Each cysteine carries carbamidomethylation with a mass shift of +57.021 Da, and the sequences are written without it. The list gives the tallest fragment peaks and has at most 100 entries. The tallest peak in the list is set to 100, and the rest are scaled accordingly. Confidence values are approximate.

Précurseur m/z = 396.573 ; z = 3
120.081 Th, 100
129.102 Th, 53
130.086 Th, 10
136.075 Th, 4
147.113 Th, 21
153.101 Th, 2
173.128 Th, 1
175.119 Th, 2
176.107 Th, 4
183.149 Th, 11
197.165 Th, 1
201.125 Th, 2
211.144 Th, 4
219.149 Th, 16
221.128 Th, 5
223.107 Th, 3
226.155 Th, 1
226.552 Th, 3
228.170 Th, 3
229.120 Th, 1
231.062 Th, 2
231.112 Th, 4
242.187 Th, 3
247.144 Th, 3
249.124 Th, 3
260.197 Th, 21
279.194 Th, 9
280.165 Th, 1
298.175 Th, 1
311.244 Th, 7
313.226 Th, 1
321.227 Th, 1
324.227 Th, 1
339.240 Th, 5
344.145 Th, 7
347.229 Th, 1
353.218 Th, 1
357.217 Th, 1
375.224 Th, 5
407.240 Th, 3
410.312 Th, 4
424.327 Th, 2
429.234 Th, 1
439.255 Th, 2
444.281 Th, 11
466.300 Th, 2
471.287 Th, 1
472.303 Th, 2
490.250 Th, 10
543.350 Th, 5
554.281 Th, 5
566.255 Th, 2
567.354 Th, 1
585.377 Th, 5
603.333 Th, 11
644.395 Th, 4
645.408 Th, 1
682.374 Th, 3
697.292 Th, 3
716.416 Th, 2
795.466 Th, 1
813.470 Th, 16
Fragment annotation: y1 +K at 147.11, y2 +L at 260.20, y3 +D at 375.22, y4 +D at 490.25, y5 +L at 603.33, y6 +I at 716.42, y7 +P at 813.47, y8++ +K at 471.29, b2 +FV at 247.14, b5 +KPI at 585.38, y1-H2O at 129.10, y1-NH3 at 130.09, y2-H2O at 242.19, y3-H2O at 357.22, a2 at 219.15, internal PI-CO at 183.15, internal LD-CO at 201.13, internal PI at 211.14, internal KP at 226.16, internal VK at 228.17, internal LD at 229.12, internal DD at 231.06, internal PIL at 324.23, internal KPI at 339.24, internal LDD at 344.15, internal PILD at 439.26, internal PILDD at 554.28, imm. F at 120.08
Proposed sequence: FVKPILDDLK (confident, 99%)
Chemical formula: C57H94N12O15 | Calculated mass: 1186.6962 Da | Explained intensity: 76% | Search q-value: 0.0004 | Protein match: Glycosyl transferase (Ferpe_1851, H9UEF8) | Protein positions: 542-551 | Organism: Fervidobacterium pennivorans
Likely co-fragmented peptide: FTVPSLK [z=2] - b2 at 249.12, y3 at 347.23, y4 at 444.28, y5 at 543.35, y6 at 644.40

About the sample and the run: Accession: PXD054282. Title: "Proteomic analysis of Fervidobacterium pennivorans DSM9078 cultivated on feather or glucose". Derived from Fervidobacterium pennivorans DSM 9078. The digest was prepared with trypsin. Acquired on Orbitrap Exploris 480.